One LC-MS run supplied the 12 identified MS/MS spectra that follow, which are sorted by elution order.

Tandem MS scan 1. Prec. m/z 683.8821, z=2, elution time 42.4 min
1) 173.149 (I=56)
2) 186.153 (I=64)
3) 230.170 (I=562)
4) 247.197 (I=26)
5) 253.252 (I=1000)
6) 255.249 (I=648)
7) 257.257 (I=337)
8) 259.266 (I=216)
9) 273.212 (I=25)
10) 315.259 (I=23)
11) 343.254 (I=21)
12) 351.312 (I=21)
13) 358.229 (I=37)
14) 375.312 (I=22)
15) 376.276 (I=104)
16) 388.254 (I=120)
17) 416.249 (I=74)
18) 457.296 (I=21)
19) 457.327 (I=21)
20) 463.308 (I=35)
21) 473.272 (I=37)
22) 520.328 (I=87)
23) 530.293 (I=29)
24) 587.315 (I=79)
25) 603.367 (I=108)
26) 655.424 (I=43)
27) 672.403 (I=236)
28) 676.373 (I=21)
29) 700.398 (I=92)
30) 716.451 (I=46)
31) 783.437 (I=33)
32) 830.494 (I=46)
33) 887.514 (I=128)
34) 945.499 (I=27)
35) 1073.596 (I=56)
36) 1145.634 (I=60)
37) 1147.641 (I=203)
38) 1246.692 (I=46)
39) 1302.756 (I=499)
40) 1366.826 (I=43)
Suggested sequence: [TMT6plex]-WGGGIM[Oxidation]GSK[TMT6plex] (90%)
Fragment matches: 230.170 -> intact tag, 672.403 -> a5, 887.514 -> y8-CH4SO, 388.254 -> a1, 603.367 -> y4-CH4SO, 376.276 -> y1, 700.398 -> b5, 520.328 -> y3, 587.315 -> b4, 416.249 -> b1, 716.451 -> y5-CH4SO, 830.494 -> y7-CH4SO, 473.272 -> b2, 463.308 -> y2, 783.437 -> b6-CH4SO, 530.293 -> b3

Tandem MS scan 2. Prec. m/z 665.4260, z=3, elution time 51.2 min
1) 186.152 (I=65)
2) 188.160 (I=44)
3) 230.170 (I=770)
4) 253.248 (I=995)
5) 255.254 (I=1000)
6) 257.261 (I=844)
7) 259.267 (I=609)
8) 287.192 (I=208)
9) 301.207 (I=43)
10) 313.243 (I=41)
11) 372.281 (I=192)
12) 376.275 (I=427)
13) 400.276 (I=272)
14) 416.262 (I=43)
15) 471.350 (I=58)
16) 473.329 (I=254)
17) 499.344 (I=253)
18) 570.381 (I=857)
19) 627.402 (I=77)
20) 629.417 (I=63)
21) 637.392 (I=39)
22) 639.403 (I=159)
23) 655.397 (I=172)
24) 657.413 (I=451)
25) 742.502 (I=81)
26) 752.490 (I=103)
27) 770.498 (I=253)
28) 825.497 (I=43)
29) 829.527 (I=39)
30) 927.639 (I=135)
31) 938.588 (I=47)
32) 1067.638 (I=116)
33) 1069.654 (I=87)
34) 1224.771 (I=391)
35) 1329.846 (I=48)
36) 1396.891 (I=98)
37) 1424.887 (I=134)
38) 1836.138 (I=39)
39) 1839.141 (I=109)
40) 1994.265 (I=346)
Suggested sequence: [TMT6plex]-GIVASLPAEK[TMT6plex]PPK[TMT6plex] (99%)
Fragment matches: 570.381 -> b4, 230.170 -> intact tag, 657.413 -> b5, 376.275 -> y1, 1224.771 -> y7, 1994.265 -> precursor, 400.276 -> b2, 473.329 -> y2, 770.498 -> b6, 499.344 -> b3, 287.192 -> b1, 372.281 -> a2, 655.397 -> int(PAEK[TMT6plex]), 639.403 -> b5-H2O, 927.639 -> y4, 1424.887 -> b10, 1067.638 -> b9, 752.490 -> b6-H2O, 1396.891 -> a10, 742.502 -> a6, 629.417 -> a5, 471.350 -> a3, 938.588 -> b8

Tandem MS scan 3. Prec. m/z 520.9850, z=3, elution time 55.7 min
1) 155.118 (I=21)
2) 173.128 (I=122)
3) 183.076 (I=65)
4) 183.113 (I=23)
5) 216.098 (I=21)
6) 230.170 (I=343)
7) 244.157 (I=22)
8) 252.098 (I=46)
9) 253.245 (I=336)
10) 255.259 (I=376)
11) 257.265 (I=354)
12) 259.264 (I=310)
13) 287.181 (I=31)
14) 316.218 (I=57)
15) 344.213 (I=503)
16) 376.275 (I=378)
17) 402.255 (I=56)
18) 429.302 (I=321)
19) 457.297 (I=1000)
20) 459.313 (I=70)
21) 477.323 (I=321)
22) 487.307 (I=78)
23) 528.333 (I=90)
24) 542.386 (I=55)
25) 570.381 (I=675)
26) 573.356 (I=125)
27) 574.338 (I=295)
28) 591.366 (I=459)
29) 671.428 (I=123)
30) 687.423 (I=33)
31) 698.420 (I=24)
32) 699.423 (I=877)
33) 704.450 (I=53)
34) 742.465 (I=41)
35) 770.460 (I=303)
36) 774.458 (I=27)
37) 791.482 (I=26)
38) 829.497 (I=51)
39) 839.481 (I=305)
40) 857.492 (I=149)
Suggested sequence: [TMT6plex]-NILEASLNTK[TMT6plex] (99%)
Fragment matches: 457.297 -> b2, 699.423 -> b4, 570.381 -> b3, 344.213 -> b1, 591.366 -> y3, 376.275 -> y1, 230.170 -> intact tag, 429.302 -> a2, 477.323 -> y2, 839.481 -> b6-H2O, 770.460 -> b5, 574.338 -> y3-NH3, 857.492 -> b6, 573.356 -> y3-H2O, 671.428 -> a4, 459.313 -> y2-H2O, 316.218 -> a1, 542.386 -> a3, 704.450 -> y4, 829.497 -> a6, 742.465 -> a5, 687.423 -> y4-NH3, 287.181 -> y3-H2O++, 774.458 -> y5-NH3, 791.482 -> y5, 216.098 -> int(NT)

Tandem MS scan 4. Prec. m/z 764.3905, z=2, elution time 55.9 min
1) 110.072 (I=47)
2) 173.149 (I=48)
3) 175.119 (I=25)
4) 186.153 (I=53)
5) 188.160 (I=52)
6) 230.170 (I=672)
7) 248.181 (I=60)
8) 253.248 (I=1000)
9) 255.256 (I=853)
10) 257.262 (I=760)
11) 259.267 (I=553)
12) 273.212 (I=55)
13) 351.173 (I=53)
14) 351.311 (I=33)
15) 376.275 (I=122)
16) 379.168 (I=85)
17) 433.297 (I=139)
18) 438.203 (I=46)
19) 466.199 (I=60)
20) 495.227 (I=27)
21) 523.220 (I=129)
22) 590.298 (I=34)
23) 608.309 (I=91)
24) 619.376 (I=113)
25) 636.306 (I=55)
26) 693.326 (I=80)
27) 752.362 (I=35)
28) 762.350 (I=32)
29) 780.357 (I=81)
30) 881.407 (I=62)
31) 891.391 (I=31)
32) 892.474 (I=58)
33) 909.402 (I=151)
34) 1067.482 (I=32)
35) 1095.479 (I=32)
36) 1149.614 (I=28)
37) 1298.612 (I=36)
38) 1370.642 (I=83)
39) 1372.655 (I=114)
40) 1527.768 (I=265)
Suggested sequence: [+229.1629]-C[+45.9877]SGLGSEWGK[+229.1629] (90%)
Fragment matches: 230.170 -> intact tag, 1527.768 -> precursor, 909.402 -> b7, 433.297 -> y2, 523.220 -> b3, 376.275 -> y1, 619.376 -> y3, 608.309 -> a4, 379.168 -> b1, 780.357 -> b6, 693.326 -> b5, 881.407 -> a7, 466.199 -> b2, 892.474 -> y6, 636.306 -> b4, 351.173 -> a1, 438.203 -> a2, 752.362 -> a6, 1067.482 -> a8, 762.350 -> b6-H2O, 1095.479 -> b8, 891.391 -> b7-H2O, 1149.614 -> y9, 495.227 -> a3

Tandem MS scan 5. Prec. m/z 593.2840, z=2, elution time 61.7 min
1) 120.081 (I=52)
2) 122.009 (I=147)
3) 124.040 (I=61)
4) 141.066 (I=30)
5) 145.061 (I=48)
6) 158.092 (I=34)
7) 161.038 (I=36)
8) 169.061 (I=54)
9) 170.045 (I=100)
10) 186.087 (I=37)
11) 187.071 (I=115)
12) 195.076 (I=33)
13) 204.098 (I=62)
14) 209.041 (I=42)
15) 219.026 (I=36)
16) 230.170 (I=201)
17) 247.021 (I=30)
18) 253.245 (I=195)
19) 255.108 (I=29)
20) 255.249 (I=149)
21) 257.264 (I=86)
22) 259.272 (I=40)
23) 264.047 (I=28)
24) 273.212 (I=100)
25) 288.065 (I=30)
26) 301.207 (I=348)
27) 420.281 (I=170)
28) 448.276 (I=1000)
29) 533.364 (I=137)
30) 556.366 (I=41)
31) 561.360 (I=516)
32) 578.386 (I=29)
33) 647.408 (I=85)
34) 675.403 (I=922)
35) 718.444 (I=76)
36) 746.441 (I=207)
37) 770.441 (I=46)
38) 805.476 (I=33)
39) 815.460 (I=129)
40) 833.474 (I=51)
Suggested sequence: [+229.1629]-AFINASC[+45.9877]NA (90%)
Fragment matches: 448.276 -> b2, 675.403 -> b4, 561.360 -> b3, 301.207 -> b1, 746.441 -> b5, 230.170 -> intact tag, 420.281 -> a2, 533.364 -> a3, 815.460 -> b6-H2O, 187.071 -> y2-NH3, 273.212 -> a1, 647.408 -> a4, 718.444 -> a5, 204.098 -> y2, 120.081 -> imm(F), 833.474 -> b6, 186.087 -> y2-H2O, 805.476 -> a6, 264.047 -> int(C[+45.9877]N)

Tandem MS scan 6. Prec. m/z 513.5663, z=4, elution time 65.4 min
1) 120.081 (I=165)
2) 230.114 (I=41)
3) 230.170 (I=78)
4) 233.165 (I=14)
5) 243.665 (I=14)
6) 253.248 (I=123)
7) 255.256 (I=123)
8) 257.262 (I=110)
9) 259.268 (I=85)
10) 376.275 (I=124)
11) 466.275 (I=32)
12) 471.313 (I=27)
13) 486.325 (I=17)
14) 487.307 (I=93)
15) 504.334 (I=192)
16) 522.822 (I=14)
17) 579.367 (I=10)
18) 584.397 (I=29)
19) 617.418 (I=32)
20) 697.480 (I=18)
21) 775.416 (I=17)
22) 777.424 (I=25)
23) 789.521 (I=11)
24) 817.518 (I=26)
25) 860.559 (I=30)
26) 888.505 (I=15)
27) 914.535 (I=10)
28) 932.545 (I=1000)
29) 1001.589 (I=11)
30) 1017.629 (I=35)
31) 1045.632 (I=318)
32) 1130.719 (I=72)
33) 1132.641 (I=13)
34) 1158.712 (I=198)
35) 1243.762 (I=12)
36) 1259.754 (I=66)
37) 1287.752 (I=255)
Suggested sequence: [TMT6plex]-TK[TMT6plex]EDIIEFIQK[TMT6plex] (99%)
Fragment matches: 932.545 -> b4, 1045.632 -> b5, 1287.752 -> b7, 1158.712 -> b6, 504.334 -> y2, 120.081 -> imm(F), 376.275 -> y1, 487.307 -> y2-NH3, 230.170 -> intact tag, 1130.719 -> a6, 1259.754 -> a7, 1017.629 -> a5, 617.418 -> y3, 817.518 -> b3, 486.325 -> y2-H2O, 789.521 -> a3, 914.535 -> b4-H2O

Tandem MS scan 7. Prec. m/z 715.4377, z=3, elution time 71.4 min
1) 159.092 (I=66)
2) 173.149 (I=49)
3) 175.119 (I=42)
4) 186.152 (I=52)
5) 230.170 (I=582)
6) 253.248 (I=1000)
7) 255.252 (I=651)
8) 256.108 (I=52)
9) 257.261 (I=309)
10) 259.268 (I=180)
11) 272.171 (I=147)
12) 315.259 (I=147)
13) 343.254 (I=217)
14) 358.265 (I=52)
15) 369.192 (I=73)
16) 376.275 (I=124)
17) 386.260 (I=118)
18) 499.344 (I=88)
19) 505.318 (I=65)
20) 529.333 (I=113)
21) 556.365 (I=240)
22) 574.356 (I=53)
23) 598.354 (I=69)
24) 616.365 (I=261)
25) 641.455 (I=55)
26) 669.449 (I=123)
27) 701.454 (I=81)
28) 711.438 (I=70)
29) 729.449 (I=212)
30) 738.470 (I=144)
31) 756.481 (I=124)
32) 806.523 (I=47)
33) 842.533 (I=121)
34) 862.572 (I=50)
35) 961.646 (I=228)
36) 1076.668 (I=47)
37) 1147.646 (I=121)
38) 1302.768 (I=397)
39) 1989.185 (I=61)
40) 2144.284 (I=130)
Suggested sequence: [TMT6plex]-LWSLIPEDVK[TMT6plex]EK[TMT6plex] (99%)
Fragment matches: 230.170 -> intact tag, 1302.768 -> y7, 616.365 -> b3, 961.646 -> y4, 343.254 -> b1, 729.449 -> b4, 315.259 -> a1, 2144.284 -> precursor, 376.275 -> y1, 842.533 -> b5, 529.333 -> b2, 701.454 -> a4, 711.438 -> b4-H2O, 598.354 -> b3-H2O, 159.092 -> imm(W), 505.318 -> y2, 358.265 -> y1-H2O, 862.572 -> y3, 1076.668 -> y5

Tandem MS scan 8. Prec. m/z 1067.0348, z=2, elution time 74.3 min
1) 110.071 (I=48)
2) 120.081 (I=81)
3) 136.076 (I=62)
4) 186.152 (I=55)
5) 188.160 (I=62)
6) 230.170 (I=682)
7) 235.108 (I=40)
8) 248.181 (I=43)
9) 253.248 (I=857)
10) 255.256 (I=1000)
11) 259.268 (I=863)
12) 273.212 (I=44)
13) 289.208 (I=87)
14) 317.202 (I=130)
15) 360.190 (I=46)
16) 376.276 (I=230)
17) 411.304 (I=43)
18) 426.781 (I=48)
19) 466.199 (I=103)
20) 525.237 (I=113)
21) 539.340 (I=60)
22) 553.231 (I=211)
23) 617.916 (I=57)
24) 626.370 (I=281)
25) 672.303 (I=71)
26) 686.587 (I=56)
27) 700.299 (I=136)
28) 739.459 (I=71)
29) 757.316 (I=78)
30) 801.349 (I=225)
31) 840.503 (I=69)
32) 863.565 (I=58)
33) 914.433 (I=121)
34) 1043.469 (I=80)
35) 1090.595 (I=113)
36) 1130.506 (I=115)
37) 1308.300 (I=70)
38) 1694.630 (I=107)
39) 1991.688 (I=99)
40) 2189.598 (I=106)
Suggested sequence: [+229.1629]-SC[+45.9877]SFTIESYTLSYK[+229.1629] (90%)
Fragment matches: 230.170 -> intact tag, 626.370 -> y3, 376.276 -> y1, 801.349 -> b5, 553.231 -> b3, 700.299 -> b4, 317.202 -> b1, 914.433 -> b6, 1130.506 -> b8, 525.237 -> a3, 1090.595 -> y7, 466.199 -> b2, 289.208 -> a1, 120.081 -> imm(F), 1043.469 -> b7, 672.303 -> a4, 739.459 -> y4, 840.503 -> y5, 136.076 -> imm(Y), 539.340 -> y2

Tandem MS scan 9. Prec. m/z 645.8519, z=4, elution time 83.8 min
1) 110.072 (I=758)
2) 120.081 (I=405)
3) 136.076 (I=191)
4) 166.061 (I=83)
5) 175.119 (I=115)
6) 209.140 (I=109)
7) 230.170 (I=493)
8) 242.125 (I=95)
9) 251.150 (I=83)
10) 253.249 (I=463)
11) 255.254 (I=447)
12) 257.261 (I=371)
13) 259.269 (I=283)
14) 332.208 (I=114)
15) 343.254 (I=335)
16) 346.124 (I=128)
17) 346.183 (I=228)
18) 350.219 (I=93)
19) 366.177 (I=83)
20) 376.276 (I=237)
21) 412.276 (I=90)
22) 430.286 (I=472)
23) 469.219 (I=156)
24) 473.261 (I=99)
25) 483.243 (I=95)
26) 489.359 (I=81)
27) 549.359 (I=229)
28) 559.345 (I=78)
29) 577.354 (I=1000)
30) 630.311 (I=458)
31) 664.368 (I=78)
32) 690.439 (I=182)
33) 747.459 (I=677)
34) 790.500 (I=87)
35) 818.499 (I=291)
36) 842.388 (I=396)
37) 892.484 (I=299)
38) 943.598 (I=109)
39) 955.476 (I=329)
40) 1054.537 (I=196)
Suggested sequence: [TMT6plex]-LSFLGALTEDIHVLPDFHGNR (99%)
Fragment matches: 577.354 -> b3, 110.072 -> imm(H), 747.459 -> b5, 230.170 -> intact tag, 430.286 -> b2, 630.311 -> y5, 120.081 -> imm(F), 842.388 -> y7, 343.254 -> b1, 955.476 -> y8, 818.499 -> b6, 549.359 -> a3, 346.183 -> y3, 1054.537 -> y9, 690.439 -> b4, 346.124 -> int(TED), 175.119 -> y1, 242.125 -> y4++, 483.243 -> y4, 350.219 -> int(IHV), 412.276 -> b2-H2O, 790.500 -> a6, 366.177 -> int(DIH), 251.150 -> int(IH), 559.345 -> b3-H2O

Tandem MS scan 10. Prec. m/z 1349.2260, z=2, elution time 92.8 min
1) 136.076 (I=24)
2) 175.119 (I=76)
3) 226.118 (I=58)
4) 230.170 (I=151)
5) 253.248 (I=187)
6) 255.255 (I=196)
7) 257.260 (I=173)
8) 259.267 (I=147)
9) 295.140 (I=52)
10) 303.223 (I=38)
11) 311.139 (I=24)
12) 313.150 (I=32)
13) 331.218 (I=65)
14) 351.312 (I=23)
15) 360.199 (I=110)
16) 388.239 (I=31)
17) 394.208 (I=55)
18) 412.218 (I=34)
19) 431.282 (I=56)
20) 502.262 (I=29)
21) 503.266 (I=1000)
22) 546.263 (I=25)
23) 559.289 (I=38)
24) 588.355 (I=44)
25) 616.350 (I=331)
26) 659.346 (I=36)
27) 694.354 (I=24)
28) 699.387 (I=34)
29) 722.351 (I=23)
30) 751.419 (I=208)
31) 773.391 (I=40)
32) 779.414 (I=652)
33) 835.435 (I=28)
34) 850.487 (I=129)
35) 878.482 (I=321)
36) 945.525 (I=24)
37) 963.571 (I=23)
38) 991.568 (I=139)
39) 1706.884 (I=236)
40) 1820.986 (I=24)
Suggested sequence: [TMT6plex]-TGDIYVIPAGSVFYLVNIGEGQR (99%)
Fragment matches: 503.266 -> b3, 779.414 -> b5, 616.350 -> b4, 878.482 -> b6, 1706.884 -> y16, 751.419 -> a5, 230.170 -> intact tag, 991.568 -> b7, 850.487 -> a6, 360.199 -> y3, 175.119 -> y1, 331.218 -> b1, 226.118 -> int(PAG), 588.355 -> a4, 773.391 -> y7, 303.223 -> a1, 559.289 -> int(PAGSVF), 659.346 -> y6, 412.218 -> int(PAGSV), 313.150 -> int(PAGS), 388.239 -> b2, 546.263 -> y5, 311.139 -> int(FY), 136.076 -> imm(Y), 963.571 -> a7

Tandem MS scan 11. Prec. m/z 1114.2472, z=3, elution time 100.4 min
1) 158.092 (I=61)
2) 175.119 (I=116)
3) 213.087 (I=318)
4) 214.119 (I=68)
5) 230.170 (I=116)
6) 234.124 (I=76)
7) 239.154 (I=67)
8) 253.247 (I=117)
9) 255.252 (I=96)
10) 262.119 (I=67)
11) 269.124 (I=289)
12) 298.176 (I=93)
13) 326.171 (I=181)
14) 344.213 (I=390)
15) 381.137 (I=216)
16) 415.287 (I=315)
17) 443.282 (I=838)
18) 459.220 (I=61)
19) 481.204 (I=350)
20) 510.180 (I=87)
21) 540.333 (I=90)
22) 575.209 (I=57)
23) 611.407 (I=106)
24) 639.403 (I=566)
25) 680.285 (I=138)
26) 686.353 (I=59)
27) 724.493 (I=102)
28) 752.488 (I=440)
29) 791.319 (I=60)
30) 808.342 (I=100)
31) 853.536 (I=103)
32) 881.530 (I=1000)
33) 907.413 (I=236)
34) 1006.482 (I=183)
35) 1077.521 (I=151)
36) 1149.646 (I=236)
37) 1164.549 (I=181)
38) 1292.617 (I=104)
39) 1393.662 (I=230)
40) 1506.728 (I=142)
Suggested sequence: [+229.1629]-NVPVIEPGNPDIVNFITQSAVVQGLEGC[+45.9877]R (90%)
Fragment matches: 881.530 -> b6, 443.282 -> b2, 639.403 -> b4, 752.488 -> b5, 344.213 -> b1, 481.204 -> int(PGNPD), 213.087 -> int(PD), 415.287 -> a2, 269.124 -> int(PGN), 907.413 -> y8, 1149.646 -> b9, 1393.662 -> y13, 381.137 -> y3, 1006.482 -> y9, 326.171 -> int(PDI), 1164.549 -> y11, 1077.521 -> y10, 1506.728 -> y14, 680.285 -> y6, 175.119 -> y1, 230.170 -> intact tag, 611.407 -> a4, 1292.617 -> y12, 853.536 -> a6, 724.493 -> a5, 808.342 -> y7, 540.333 -> b3, 510.180 -> y4, 234.124 -> int(NF-CO), 214.119 -> int(VN), 262.119 -> int(NF), 158.092 -> y1-NH3, 791.319 -> y7-NH3, 686.353 -> int(PDIVNF)

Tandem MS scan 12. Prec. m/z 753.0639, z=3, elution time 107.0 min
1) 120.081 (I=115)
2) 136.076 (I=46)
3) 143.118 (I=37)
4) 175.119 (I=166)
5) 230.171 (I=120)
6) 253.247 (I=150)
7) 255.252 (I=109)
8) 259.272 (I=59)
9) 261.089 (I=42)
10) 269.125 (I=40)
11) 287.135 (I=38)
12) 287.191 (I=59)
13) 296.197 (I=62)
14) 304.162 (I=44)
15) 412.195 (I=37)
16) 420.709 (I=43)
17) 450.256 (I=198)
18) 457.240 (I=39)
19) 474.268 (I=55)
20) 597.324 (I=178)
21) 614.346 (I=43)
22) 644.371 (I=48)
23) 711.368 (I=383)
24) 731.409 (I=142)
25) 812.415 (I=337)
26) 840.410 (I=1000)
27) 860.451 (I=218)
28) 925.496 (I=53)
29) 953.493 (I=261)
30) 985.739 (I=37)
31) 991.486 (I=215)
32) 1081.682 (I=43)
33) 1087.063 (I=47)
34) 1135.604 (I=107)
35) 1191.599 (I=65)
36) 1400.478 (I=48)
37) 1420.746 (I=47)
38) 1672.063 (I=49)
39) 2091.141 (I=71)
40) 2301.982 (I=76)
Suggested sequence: [TMT6plex]-GYFNELISLMESGLGLER (99%)
Fragment matches: 840.410 -> b5, 711.368 -> b4, 812.415 -> a5, 953.493 -> b6, 860.451 -> y8, 991.486 -> y9, 450.256 -> b2, 597.324 -> b3, 175.119 -> y1, 731.409 -> y7, 230.171 -> intact tag, 120.081 -> imm(F), 1135.604 -> b8-H2O, 1191.599 -> y11, 287.191 -> b1, 474.268 -> y4, 925.496 -> a6, 644.371 -> y6, 136.076 -> imm(Y), 304.162 -> y2, 261.089 -> int(ME), 457.240 -> y4-NH3, 287.135 -> y2-NH3

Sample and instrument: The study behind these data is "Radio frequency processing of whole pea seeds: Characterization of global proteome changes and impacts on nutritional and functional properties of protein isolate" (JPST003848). The sample under study is from Lathyrus oleraceus subsp. oleraceus. Digestion of the proteins employed trypsin. Acquisition instrument: Q Exactive.